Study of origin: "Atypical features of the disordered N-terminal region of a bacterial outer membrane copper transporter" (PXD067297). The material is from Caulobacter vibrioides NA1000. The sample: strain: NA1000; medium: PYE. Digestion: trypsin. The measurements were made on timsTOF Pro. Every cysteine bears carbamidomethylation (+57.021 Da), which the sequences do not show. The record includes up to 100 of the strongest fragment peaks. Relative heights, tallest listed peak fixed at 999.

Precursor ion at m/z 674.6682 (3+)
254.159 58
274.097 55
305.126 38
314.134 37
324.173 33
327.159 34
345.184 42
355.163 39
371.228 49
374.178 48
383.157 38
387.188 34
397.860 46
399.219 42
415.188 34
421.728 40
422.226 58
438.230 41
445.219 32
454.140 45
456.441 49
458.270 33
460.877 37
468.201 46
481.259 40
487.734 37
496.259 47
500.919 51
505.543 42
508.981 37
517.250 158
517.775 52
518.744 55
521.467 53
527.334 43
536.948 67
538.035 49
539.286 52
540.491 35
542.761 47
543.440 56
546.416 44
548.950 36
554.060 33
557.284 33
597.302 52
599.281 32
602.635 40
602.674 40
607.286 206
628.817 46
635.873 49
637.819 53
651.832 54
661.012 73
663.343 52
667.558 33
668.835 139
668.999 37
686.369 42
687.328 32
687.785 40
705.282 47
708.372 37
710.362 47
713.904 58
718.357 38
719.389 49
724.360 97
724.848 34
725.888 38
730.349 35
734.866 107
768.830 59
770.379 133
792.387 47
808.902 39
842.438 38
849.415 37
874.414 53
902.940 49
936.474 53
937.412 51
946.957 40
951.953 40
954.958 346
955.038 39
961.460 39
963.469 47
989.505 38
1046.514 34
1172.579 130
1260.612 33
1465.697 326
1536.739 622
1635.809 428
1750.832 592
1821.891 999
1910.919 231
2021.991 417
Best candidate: LSADVAERFPSELSGGMQK
Confidence: secure
Formula: C86H140N24O30S
Precursor error: -3.0 ppm
Backbone bonds with an ion: 14 of 18
Source protein: Organic solvent resistance transport system ATP-binding protein (CCNA_03810, A0A0H3CG33)
Residues: 133-151
Species: Caulobacter vibrioides
Order not shown by the fragments: P10-S11, S14-G16, Q18-K19
Fragment matches: int PSE = 314.134 | b4 = 387.188 | b8++ = 421.728 | y4-H2O = 445.219 | y10++ = 517.250 | b6-H2O = 539.286 | b6 = 557.284 | y6 = 607.286 | b12++ = 651.832 | y12++ = 668.835 | precursor-NH3+++ = 668.999 | b13++ = 708.372 | y13-H2O++ = 724.360 | y13-NH3++ = 724.848 | b16++ = 808.902 | b8 = 842.438 | y8 = 849.415 | b17++ = 874.414 | y17-NH3++ = 902.940 | y18++ = 954.958 | b9 = 989.505 | y13 = 1465.697 | y14 = 1536.739 | y15 = 1635.809 | y16 = 1750.832 | y17 = 1821.891 | precursor = 2021.991